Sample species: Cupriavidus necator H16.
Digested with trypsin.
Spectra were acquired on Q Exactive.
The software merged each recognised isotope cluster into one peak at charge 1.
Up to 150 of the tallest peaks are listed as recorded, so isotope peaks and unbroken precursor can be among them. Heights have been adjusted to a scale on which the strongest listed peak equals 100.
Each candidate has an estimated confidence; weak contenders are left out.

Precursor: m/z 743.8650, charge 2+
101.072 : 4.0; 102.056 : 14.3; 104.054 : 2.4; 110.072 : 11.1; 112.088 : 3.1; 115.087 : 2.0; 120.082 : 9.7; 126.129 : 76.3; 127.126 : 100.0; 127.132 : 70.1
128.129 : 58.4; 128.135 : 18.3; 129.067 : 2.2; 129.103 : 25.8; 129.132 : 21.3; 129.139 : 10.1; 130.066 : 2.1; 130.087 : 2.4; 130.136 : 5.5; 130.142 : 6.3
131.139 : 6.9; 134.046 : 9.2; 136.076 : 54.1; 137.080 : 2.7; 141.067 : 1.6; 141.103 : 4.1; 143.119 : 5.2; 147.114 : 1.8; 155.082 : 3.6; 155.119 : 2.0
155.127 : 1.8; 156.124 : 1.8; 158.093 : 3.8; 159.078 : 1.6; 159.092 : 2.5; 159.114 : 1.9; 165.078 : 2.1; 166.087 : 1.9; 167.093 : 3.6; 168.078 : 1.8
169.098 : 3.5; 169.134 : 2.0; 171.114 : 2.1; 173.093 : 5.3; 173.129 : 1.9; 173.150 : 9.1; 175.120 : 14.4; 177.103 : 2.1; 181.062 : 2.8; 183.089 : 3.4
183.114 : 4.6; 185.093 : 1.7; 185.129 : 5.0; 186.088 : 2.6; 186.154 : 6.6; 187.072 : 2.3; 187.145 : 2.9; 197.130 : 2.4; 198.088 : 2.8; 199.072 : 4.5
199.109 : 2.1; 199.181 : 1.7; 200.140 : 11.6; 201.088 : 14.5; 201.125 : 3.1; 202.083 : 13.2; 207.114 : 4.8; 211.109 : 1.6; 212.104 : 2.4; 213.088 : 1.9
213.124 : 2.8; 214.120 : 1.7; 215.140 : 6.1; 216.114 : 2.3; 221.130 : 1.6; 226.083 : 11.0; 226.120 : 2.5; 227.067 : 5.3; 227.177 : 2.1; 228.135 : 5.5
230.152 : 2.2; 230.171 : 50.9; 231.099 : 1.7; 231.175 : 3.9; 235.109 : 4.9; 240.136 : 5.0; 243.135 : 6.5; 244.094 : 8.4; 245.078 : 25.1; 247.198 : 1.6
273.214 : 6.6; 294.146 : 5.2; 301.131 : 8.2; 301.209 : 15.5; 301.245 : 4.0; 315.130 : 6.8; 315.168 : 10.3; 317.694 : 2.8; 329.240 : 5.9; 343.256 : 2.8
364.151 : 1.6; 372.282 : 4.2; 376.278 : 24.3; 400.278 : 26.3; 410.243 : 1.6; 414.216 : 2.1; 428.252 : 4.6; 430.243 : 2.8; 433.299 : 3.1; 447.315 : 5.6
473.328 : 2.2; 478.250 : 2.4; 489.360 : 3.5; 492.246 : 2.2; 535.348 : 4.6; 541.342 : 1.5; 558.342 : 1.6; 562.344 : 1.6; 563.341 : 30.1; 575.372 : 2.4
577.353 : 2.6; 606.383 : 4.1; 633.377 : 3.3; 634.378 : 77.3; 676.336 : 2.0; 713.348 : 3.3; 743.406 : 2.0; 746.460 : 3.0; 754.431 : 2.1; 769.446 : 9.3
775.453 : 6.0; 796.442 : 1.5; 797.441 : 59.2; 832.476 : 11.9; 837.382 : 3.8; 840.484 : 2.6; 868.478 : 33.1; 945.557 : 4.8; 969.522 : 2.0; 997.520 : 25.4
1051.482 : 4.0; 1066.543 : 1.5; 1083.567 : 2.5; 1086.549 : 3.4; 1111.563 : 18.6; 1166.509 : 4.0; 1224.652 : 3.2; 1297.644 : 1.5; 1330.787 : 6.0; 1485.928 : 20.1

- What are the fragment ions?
  Imm-E = 102.056, reporter ion = 126.129, reporter ion = 127.126, reporter ion = 127.132, reporter ion = 128.129, reporter ion = 128.135, reporter ion = 129.132, reporter ion = 129.139, reporter ion = 130.136, reporter ion = 130.142, reporter ion = 131.139, y1 = 134.046, Imm-Y = 136.076, Imm-Y+i = 137.080, internal AE-CO = 173.093, internal NI-CO = 200.140, internal AE = 201.088, internal YA-CO = 207.114, internal IE-CO = 215.140, internal EN-H2O = 226.083, internal NI = 228.135, cleaved tag = 230.171, cleaved tag+i = 231.175, internal YA = 235.109, internal IE = 243.135, internal EN = 244.094, y2-H2O = 245.078, a1 = 273.214, b1 = 301.209, internal AEN = 315.130, internal YAE = 364.151, a2 = 372.282, b2 = 400.278, a3 = 535.348, b3 = 563.341, a4 = 606.383, b4 = 634.378, a5 = 769.446, b5 = 797.441, a6 = 840.484, b6 = 868.478, a7 = 969.522, b7 = 997.520, a8 = 1083.567, b8 = 1111.563, b9 = 1224.652

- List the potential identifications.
  - [TMT6plex]-AVYAYAENIED: 99%

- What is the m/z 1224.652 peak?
  m/z: 1224.652 | Ion: b9 | Description: the first 9 residues (AVYAYAENI), charge 1+

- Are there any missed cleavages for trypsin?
  No.

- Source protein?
  Flavohemoprotein (hmp, P39662), residues 60 to 70.

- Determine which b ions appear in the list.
  b1, b2, b3, b4, b5, b6, b7, b8 and b9.